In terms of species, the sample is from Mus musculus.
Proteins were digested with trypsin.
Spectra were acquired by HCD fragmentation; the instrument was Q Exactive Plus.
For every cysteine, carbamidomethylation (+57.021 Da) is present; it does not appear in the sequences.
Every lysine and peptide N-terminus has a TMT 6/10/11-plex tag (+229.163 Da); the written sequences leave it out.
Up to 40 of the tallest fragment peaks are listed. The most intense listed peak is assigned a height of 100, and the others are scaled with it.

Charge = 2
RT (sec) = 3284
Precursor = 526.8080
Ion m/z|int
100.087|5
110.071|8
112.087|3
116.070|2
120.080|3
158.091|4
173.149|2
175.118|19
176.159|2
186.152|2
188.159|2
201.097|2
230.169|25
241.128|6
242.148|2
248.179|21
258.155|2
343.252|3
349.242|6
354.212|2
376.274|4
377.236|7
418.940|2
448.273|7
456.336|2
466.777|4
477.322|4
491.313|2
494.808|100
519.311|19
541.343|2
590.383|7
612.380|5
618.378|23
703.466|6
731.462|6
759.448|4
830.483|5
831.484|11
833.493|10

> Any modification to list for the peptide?
Yes. To be listed: oxidation on M6.

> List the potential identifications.
FAAVIM(ox)R
Reliability: confident

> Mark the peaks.
112.09: imm R-NH3
120.08: imm F
158.09: y(1)-NH3
175.12: y(1)
230.17: intact tag
242.15: int. AAV
258.16: y(2)-CH4SO
349.24: a(1)
377.24: b(1)
448.27: b(2)
491.31: a(3)
494.81: precursor-CH4SO(2+)
519.31: b(3)
541.34: y(5)-CH4SO
590.38: a(4)
612.38: y(6)-CH4SO
618.38: b(4)
703.47: a(5)
731.46: b(5)

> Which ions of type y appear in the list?
y1.

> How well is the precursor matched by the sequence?
We calculate m/z 526.8098, so the error is -3.5 ppm.